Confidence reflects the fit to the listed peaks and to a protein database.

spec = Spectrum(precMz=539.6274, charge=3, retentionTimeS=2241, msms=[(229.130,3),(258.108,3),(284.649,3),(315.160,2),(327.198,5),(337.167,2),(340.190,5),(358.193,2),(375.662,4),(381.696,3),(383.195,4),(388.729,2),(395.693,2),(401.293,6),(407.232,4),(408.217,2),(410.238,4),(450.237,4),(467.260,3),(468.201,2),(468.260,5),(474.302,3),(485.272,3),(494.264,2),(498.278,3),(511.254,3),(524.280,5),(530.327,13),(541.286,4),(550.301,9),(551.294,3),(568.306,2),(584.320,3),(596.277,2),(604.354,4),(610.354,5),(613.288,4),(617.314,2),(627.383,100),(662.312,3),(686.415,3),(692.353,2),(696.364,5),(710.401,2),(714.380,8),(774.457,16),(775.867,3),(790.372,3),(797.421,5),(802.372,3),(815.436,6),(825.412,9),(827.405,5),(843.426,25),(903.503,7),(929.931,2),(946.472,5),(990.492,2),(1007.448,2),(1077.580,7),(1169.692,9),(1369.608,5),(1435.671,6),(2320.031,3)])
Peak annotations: 627.383 y5, 843.426 b7, 774.457 y6, 530.327 y4, 825.412 b7-H2O, 714.380 b6, 903.503 y7, 401.293 y3, 696.364 b6-H2O, 340.190 int(PEI), 610.354 y5-NH3, 410.238 b3-H2O, 258.108 int(QE), 485.272 b4, 467.260 b4-H2O, 990.492 b8, 315.160 b2, 568.306 b5-H2O
Top hit: EK(cam)LGTQEFPEILR
Assignment confidence: weak
Lower-ranked matches: (cam)-EKLGTQEFPEILR [very weak]; E(cam)KLGTQEFPEILR [very weak]
Localization is not certain.
Precursor neutral mass: 1615.860 Da

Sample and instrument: Organism of origin: Flavobacterium johnsoniae. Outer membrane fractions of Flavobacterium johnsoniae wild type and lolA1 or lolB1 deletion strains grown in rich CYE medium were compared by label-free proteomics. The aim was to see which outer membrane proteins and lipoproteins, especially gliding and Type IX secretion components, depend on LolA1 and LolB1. The protease here was trypsin. Analysis was carried out on timsTOF Pro.